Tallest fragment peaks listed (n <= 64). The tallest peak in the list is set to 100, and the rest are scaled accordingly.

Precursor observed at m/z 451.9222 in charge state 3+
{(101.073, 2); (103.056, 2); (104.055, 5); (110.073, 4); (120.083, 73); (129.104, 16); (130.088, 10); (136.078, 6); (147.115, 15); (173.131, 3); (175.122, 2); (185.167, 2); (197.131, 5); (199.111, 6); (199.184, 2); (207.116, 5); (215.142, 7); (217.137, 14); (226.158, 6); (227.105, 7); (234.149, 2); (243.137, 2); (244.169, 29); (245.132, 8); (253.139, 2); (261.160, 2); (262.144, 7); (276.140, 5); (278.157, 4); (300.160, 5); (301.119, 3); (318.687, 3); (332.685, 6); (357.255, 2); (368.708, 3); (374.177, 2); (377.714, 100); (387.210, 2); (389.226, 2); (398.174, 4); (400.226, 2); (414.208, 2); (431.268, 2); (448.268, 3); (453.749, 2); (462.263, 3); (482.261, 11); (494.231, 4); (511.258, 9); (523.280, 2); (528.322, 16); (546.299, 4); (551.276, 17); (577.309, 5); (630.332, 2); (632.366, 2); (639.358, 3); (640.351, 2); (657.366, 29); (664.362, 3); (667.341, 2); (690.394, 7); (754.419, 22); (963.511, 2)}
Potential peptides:
1) ERQHIIEGLMK (almost certain)
Modified residues: none
Intensity explained: 23%
Backbone bonds with an ion: 7 of 10
Species: Brochothrix thermosphacta
Residues the ladder does not order: E1-H4
Peaks accounted for: {"101.073": "immonium Q", "104.055": "immonium M", "110.073": "immonium H", "129.104": "y1-H2O+", "130.088": "y1-NH3+", "147.115": "y1+", "276.140": "b4++", "278.157": "y2+", "332.685": "b5++", "389.226": "b6++", "448.268": "y4+", "453.749": "b7++", "462.263": "y8-NH3++", "482.261": "b8++", "523.280": "a4+", "551.276": "b4+", "577.309": "y5+", "664.362": "b5+", "690.394": "y6+", "963.511": "b8+"}
Probably mixed in: FPEGNLPK, charge 2, m/z 451.25; its peaks: y2+ 244.169, b2+ 245.132, y3+ 357.255, b3+ 374.177, y5+ 528.322, y6+ 657.366, y7+ 754.419

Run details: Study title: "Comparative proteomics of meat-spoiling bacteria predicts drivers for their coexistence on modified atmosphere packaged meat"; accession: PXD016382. Recorded for this sample: material: bacterial cells; medium: meat simulation medium; time: exponential growth phase. Enzyme used for proteolysis: trypsin. Recorded with HCD fragmentation (instrument: Q Exactive HF-X).